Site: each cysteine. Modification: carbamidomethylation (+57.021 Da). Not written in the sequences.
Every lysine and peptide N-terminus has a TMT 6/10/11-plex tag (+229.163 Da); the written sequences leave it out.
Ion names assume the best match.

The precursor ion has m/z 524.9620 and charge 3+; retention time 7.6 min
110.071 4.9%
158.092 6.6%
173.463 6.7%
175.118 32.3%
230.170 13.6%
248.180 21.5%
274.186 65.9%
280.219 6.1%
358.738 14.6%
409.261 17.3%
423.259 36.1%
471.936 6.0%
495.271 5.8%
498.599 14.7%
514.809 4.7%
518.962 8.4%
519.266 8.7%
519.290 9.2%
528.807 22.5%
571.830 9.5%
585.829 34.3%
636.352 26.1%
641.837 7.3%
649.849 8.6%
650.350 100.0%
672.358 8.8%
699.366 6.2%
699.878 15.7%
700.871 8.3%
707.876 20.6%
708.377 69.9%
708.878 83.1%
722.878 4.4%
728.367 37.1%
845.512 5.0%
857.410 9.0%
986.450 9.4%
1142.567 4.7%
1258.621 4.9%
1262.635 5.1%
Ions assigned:
y1 +R 175.118
y2 +V 274.186
y6 728.367
y7 +E 857.410
y8 +E 986.450
b2²⁺ +KE 358.738
b3 +E 845.512
b3²⁺ 423.259
b5²⁺ +PN 528.807
b6²⁺ +N 585.829
b7²⁺ +E 650.350
b8²⁺ +V 699.878
y1-NH3 158.092
b7-NH3²⁺ 641.837
prec-H2O³⁺ 518.962
prec-NH3³⁺ 519.290
cleaved tag 230.170
Rank 1: KEEPNNEVR
Confidence: confident
Runners-up: none close
Modified residues: only the fixed ones
Molecular formula: C61[13C]8H115N17[15N]2O22
Precursor error: -2.0 ppm
Explained intensity: 54%
Bond coverage: 7 of 8
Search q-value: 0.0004
Protein's organism: Chaetomium thermophilum
Observed mass: 1571.864 Da
Residues whose order the peaks leave open: P4-N5

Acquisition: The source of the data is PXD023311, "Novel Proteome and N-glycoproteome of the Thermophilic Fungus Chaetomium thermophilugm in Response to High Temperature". The sample originates from Thermochaetoides thermophila. Experimental condition: strain: CGMCC 3.17990; material: mycelium; medium: CCM medium; time: 3 days growth; temperature: 30, 50 and 55 °C mixed in one TMT set; fraction: 2. Protein digestion was performed with trypsin. Which instrument and fragmentation? Q Exactive Plus and HCD.